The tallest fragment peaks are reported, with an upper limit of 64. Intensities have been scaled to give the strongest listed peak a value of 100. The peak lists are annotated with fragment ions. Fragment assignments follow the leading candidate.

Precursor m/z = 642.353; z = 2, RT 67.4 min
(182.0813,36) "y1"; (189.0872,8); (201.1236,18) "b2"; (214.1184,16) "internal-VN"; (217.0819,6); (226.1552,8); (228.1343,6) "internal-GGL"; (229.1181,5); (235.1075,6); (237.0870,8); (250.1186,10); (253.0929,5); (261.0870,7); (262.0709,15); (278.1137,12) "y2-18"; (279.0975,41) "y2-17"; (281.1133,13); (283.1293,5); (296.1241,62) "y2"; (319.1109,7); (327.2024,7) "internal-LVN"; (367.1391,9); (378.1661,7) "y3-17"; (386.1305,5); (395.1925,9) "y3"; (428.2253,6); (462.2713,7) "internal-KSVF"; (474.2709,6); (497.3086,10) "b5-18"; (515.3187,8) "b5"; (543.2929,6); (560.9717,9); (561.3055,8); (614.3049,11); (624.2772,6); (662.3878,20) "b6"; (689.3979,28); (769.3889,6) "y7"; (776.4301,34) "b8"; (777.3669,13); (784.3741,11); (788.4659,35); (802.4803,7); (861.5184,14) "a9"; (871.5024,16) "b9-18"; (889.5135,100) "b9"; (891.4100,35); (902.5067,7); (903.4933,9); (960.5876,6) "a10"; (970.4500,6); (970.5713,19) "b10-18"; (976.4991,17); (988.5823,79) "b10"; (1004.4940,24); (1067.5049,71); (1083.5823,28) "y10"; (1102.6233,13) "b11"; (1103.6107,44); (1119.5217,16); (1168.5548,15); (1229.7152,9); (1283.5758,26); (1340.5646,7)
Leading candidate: SIKSVFGGLVNY (prob. 99%)
Modified residues: none; Chemical formula: C60H94N14O17; Bonds covered: 7 of 11; Protein match: Synaptosomal-associated protein 29 (SNAP29, O95721); Position in protein: 111-122; Precursor neutral mass: 1282.691 Da; Order taken from the database: S1-I2, K3-V5

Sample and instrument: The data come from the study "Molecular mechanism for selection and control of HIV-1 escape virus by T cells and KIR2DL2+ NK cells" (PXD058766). Organisms in this study: Homo sapiens and Human immunodeficiency virus 1. Recorded for this sample: strain: CD4.221-C*12:02; material: B lymphoblastoid cells; treatment: HIV-1 NL4-3 PolV472A infection; genotype: virus Pol V472A mutant; time: 3 days post infection; extract: HLA class I peptides (W6/32 immunoprecipitation); fraction: even fraction pool. The analysis was done without digesting the sample with a protease. The instrument in this experiment was Q Exactive HF.